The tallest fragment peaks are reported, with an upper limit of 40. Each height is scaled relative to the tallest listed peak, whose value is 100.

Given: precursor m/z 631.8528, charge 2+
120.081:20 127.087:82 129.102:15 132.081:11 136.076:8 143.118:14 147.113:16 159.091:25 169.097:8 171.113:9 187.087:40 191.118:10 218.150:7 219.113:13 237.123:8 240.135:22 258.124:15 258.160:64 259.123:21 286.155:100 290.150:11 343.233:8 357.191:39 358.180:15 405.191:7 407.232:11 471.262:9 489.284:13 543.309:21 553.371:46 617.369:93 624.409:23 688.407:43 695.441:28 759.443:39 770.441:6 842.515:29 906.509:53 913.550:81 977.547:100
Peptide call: VWAFAAPLM[Oxidation]LK
Chance of being right: 0.99
Other contenders: none
Chemical formula: C62H95N13O13S
Precursor mass error: +1.4 ppm
Cleavages seen: 7 of 10
Protein match: Uncharacterized protein (SMACR_03336, A0A8S8ZG01)
Location: 1502-1512
Species: Sordaria macrospora
Fragment assignments: 147.113 y1; 407.232 y3; 617.369 y5; 688.407 y6; 759.443 y7; 906.509 y8; 977.547 y9; 489.284 y9²⁺; 286.155 b2; 357.191 b3; 129.102 y1-H2O; 343.233 y3-CH4SO; 553.371 y5-CH4SO; 624.409 y6-CH4SO; 695.441 y7-CH4SO; 842.515 y8-CH4SO; 913.550 y9-CH4SO; 258.160 a2; 169.097 AP internal; 191.118 AF-CO internal; 219.113 AF internal; 240.135 AAP internal; 258.124 WA internal; 290.150 AFA internal; 358.180 PLM[Oxidation] internal; 405.191 WAF internal; 471.262 PLM[Oxidation]L internal; 120.081 Imm-F; 159.091 Imm-W

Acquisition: The origin of the sample is Sordaria macrospora. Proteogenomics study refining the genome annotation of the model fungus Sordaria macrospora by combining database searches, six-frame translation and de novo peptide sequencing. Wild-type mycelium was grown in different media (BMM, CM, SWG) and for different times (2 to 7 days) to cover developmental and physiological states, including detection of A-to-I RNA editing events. Sample details: strain: R19027 (wild type); genotype: wild type; genome: PRJNA391581; material: mycelium; time: 7 days; medium: BMM liquid medium; method: trypsin digestion, pH 8. The proteins were cleaved with trypsin.